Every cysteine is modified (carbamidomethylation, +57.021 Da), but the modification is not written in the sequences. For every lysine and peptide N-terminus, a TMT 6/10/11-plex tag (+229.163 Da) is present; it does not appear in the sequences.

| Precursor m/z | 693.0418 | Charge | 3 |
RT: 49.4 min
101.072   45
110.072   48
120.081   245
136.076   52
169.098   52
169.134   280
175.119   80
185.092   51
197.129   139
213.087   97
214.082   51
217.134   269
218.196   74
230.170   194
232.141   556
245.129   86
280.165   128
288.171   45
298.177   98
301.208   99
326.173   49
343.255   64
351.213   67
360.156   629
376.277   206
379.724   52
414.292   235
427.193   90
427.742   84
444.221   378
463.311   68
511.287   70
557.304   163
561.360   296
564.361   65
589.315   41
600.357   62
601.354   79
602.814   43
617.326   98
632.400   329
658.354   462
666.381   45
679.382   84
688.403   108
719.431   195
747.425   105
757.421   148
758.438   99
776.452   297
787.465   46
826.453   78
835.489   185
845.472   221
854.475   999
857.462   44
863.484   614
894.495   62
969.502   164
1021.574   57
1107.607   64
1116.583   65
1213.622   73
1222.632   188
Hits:
* AIFASGSPFDPVTLPDGR selected as M+1 [fairly confident]
PTMs: only the fixed ones | Calculated monoisotopic mass: 2075.0890 Da | Intensity explained: 81% | Backbone bonds with an ion: 15 of 17
Peak labels: 175.119 y1 | 232.141 y2 | 444.221 y4 | 557.304 y5 | 658.354 y6 | 757.421 y7 | 854.475 y8 | 427.742 y8^2 | 969.502 y9 | 1213.622 y11 | 301.208 b1 | 414.292 b2 | 561.360 b3 | 632.400 b4 | 719.431 b5 | 776.452 b6 | 863.484 b7 | 1107.607 b9 | 1222.632 b10 | 427.193 y4-NH3 | 758.438 b6-H2O | 845.472 b7-H2O | 835.489 a7 | 169.134 internal PV-CO | 185.092 internal SP | 197.129 internal PV | 213.087 internal DP | 217.134 internal PF-CO | 245.129 internal PF | 280.165 internal PVT-H2O | 298.177 internal PVT | 326.173 internal LPD | 360.156 internal PFD | 120.081 imm. F | 230.170 intact tag

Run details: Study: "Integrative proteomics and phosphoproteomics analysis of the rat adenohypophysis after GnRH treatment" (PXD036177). The sample was obtained from Rattus norvegicus. The sample: material: adenohypophysis; multiplexed conditions: negative control and GnRH (gonadorelin) treated. The proteins underwent trypsin digestion. MS/MS on Q Exactive HF, fragmentation by HCD.